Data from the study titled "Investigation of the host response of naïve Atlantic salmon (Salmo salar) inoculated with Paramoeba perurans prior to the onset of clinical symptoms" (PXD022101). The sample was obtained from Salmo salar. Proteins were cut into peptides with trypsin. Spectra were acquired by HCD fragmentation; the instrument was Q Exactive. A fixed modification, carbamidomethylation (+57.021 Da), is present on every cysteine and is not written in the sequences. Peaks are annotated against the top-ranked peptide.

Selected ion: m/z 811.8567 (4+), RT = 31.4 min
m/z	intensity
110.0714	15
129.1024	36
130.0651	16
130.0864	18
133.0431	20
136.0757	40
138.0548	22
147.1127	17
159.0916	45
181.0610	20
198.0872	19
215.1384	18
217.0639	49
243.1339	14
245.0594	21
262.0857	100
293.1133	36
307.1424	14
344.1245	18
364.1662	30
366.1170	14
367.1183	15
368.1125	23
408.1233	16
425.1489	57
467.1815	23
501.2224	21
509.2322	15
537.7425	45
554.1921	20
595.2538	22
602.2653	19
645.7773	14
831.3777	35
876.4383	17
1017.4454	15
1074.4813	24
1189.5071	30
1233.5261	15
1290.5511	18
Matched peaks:
y(1) 147.1127
y(2) 307.1424
y(3) 364.1662
y(4) 501.2224
y(5) 602.2653
y(7) 831.3777
y(8) 1017.4454
y(8)++ 509.2322
y(9) 1074.4813
y(9)++ 537.7425
y(10) 1189.5071
y(10)++ 595.2538
y(11) 1290.5511
y(11)++ 645.7773
b(2) 262.0857
b(3) 425.1489
b(4) 554.1921
y(1)-H2O 129.1024
y(1)-NH3 130.0864
b(2)-CH4SO 198.0872
b(2)-NH3 245.0594
b(3)-NH3 408.1233
int(EL-CO) 215.1384
int(EL) 243.1339
int(YE) 293.1133
imm H 110.0714
imm C(cam) 133.0431
imm Y 136.0757
imm W 159.0916
Suggested sequence: M(ox)NYELLDSNARPTATCTTN(deam)GWTQTHGCK
Confidence: 0.90
Next best: nothing close
Modified residues: oxidation on M1 and deamidation on N19 | Calculated monoisotopic mass: 3243.4019 Da | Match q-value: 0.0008 | Protein match: Complement factor H (LOC106595673, A0ABM3CBC1) | Taxon: Salmo salar